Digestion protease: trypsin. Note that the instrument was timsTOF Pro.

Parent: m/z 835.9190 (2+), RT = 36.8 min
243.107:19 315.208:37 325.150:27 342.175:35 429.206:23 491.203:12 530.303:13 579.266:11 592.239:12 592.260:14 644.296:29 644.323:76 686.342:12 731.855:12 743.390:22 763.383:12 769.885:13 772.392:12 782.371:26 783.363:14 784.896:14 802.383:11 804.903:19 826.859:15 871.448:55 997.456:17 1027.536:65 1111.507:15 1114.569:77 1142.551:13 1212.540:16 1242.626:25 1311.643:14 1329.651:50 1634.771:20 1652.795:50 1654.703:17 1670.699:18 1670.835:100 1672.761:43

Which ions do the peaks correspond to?
- 644.32: y6
- 743.39: y7
- 871.45: y8
- 1114.57: y11
- 1242.63: y12
- 1329.65: y13
- 243.11: b2
- 342.18: b3
- 429.21: b4
- 644.30: b6
- 1142.55: b11
- 1311.64: y13-18
- 769.89: y15-18(2+)
- 325.15: b3-17
- 782.37: b8-18
- 783.36: b8-17
- 1670.84: precursor

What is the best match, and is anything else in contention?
{"NQVSQSGVQVDVDAPK": 0.99}

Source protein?
Keratin, type I cytoskeletal 18 (LOC113041110, A0A6P6J4X7, Carassius auratus), residues 233 to 248.

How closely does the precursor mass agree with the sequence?
The calculated m/z comes out at 835.9208, for an error of -2.2 ppm.